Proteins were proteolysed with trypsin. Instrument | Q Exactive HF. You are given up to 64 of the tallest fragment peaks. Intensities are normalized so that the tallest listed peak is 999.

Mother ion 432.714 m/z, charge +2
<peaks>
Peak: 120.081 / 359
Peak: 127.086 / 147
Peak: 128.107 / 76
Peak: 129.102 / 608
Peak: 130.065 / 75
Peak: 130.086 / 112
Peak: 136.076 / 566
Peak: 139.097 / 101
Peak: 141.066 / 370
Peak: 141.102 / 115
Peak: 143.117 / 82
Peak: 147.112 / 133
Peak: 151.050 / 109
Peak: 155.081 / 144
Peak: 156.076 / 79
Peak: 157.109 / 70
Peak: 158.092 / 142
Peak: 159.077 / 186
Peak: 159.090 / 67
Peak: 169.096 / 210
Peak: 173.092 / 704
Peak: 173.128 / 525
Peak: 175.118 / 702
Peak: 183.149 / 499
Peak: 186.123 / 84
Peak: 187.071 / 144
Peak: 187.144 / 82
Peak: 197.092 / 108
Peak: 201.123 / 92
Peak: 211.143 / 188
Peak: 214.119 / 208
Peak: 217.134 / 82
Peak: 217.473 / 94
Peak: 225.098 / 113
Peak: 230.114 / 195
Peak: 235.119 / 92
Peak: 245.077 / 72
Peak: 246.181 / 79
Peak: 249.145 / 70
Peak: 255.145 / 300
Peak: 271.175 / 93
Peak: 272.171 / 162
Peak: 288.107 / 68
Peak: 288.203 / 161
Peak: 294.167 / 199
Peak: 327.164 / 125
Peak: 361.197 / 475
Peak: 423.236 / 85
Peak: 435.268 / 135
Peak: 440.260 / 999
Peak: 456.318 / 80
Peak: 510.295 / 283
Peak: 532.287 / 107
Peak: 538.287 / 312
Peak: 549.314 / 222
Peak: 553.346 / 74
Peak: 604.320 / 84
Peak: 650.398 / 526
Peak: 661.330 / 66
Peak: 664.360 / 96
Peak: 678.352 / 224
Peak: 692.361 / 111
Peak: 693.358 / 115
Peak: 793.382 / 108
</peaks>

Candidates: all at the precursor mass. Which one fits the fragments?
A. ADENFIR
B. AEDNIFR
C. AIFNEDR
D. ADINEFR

Candidate A, ADENFIR.

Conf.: 0.98
Peaks accounted for: y1+ (175.118); imm(F) (120.081); y5+ (678.352); y4+ (549.314); a2+ (159.077); y2+ (288.203); b2+ (187.071); y1-NH3+ (158.092); y3+ (435.268); y6+ (793.382); y4-NH3+ (532.287); y2-NH3+ (271.175); y1-H2O+ (157.109); y5-NH3+ (661.330)